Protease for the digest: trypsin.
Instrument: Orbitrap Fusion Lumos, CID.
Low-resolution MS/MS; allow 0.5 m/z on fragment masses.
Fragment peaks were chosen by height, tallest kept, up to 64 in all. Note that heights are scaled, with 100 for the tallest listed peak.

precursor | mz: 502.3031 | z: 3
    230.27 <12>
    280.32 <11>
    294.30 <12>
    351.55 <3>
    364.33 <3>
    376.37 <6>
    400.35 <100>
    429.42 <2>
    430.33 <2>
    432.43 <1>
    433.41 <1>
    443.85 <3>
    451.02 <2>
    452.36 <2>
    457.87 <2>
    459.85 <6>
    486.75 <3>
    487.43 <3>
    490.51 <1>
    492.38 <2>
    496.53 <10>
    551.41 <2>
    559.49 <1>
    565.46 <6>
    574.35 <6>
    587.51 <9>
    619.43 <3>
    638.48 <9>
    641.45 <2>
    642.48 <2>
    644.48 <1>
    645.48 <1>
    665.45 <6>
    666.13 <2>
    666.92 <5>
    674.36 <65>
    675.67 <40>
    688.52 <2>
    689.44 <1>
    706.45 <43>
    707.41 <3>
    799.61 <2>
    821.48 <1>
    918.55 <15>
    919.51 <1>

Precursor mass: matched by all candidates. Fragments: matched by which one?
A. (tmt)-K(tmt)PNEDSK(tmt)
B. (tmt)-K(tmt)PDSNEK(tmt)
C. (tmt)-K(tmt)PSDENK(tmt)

Answer: B ((tmt)-K(tmt)PDSNEK(tmt)). Per candidate, the matched b and y ions number 8 for A, 12 for B and 10 for C.

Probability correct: 99%
Peaks accounted for: 400.35 is b3++; 706.45 is y4+; 918.55 is y6+; 294.30 is b1++; 496.53 is p-H2O+++; 587.51 is b1+; 565.46 is b6++; 376.37 is y1+; 459.85 is y6++; 487.43 is y2-H2O+; 707.41 is y4+ 13C; 443.85 is b4++; 619.43 is y3+; 799.61 is b3+; 821.48 is y5+; 919.51 is y6+ 13C